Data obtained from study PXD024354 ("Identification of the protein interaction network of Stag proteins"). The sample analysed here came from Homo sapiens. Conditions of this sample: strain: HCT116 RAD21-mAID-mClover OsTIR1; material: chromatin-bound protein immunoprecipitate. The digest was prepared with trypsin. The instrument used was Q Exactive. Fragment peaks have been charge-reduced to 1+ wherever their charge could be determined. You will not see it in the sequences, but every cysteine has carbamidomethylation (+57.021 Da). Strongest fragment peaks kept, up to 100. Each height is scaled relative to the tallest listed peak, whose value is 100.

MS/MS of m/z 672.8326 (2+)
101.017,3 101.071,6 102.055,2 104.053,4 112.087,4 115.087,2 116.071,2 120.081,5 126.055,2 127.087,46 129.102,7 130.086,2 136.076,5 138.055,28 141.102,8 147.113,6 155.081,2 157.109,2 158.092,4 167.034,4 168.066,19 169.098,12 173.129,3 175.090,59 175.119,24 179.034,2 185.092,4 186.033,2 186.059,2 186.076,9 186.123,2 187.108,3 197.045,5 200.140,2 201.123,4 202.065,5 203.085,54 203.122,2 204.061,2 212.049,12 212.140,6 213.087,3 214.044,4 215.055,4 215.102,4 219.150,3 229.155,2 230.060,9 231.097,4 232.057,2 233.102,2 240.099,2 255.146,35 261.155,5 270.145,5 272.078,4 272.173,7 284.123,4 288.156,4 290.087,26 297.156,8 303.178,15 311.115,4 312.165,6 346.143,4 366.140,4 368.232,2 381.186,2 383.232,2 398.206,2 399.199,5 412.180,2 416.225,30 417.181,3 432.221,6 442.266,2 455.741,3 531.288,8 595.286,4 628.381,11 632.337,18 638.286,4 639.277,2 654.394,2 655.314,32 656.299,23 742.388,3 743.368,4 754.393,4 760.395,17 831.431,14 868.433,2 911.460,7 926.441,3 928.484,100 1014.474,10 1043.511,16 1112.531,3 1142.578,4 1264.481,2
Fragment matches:
* 175.119 = y1 +R
* 303.178 = y2 +Q
* 432.221 = y3 +E
* 531.288 = y4 +V
* 632.337 = y5 +T
* 760.395 = y6 +Q
* 831.431 = y7 +A
* 928.484 = y8 +P
* 1043.511 = y9 +D
* 1142.578 = y10 +V
* 203.085 = b2 +AM
* 417.181 = b4 +VD
* 157.109 = y1-H2O
* 158.092 = y1-NH3
* 742.388 = y6-H2O
* 743.368 = y6-NH3
* 911.460 = y8-NH3
* 455.741 = y8-H2O^2
* 175.090 = a2
* 141.102 = internal PA-CO
* 169.098 = internal PA
* 173.129 = internal TV-CO
* 185.092 = internal DP-CO
* 187.108 = internal VD-CO
* 201.123 = internal TV
* 213.087 = internal DP
* 215.102 = internal VD
* 284.123 = internal DPA
* 297.156 = internal PAQ
* 346.143 = internal MVD
* 398.206 = internal PAQT
* 412.180 = internal DPAQ
* 101.071 = Imm-Q
* 102.055 = Imm-E
* 104.053 = Imm-M
* 112.087 = Imm-R-NH3
Assignment: AMVDPAQTVEQR
Probability: 99%
Next best: none in contention
Formula: C55H93N17O20S
Theoretical neutral mass: 1343.6503 Da
Precursor error: +0.2 ppm
Share of listed intensity explained: 49%
Backbone bonds with an ion: 10 of 11
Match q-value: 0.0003
Source protein: Carnitine O-palmitoyltransferase 1, liver isoform (CPT1A, P50416)
Protein positions: 618-629
Taxon: Homo sapiens
Neutral mass: 1343.651 Da
Order not shown by the fragments: A1-M2